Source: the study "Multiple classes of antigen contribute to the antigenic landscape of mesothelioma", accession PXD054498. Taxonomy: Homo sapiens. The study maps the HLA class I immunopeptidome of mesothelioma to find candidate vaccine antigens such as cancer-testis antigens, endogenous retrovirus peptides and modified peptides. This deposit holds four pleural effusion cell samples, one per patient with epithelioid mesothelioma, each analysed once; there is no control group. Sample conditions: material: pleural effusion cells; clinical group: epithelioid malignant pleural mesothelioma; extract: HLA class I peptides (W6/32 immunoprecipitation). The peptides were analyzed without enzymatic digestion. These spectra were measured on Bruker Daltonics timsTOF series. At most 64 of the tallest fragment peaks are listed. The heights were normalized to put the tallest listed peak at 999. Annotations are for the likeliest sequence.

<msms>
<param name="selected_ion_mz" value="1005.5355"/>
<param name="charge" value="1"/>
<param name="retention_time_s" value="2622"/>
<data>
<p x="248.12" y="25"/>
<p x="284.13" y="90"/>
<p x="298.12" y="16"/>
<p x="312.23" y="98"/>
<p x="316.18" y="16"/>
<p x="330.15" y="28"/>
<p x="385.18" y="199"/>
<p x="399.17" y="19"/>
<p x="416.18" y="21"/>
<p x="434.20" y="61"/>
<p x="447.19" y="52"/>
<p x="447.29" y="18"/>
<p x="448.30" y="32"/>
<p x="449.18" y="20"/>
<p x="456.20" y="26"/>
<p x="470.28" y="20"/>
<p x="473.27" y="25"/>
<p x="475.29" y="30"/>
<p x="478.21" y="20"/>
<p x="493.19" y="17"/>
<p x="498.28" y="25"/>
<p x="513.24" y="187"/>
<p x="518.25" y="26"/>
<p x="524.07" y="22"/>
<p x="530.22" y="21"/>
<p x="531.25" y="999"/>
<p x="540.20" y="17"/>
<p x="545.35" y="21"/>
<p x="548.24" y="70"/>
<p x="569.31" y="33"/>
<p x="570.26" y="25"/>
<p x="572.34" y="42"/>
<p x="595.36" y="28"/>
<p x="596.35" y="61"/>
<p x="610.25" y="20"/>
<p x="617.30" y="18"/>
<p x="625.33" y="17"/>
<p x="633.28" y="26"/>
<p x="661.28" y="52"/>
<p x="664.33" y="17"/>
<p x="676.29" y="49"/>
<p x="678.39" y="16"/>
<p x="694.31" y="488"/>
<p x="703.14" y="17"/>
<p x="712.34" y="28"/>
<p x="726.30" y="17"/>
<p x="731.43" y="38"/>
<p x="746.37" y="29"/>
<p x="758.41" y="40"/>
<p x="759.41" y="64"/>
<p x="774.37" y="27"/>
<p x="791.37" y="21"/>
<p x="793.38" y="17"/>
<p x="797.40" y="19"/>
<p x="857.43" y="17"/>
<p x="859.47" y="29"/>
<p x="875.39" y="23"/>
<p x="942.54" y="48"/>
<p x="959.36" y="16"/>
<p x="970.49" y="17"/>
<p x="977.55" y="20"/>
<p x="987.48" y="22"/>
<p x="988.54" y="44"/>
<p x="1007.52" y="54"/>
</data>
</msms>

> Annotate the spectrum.
y2 +TQ (248.12), y3 +W (434.20), y4 +P (531.25), y5 +Y (694.31), y6 +V (793.38), b3 +LVV (312.23), b4 +Y (475.29), b5 +P (572.34), b6 +W (758.41), b7 +T (859.47), y3-H2O (416.18), y4-H2O (513.24), y5-H2O (676.29), a4 (447.29), internal PW (284.13), internal PWT (385.18), internal YPW (447.19), internal YPWT (548.24)

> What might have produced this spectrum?
LVVYPWTQ
Confidence: very high

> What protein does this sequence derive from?
Hemoglobin subunit delta (HBD, P02042), residues 33 to 40 (not unique: other genes encoding it, 6).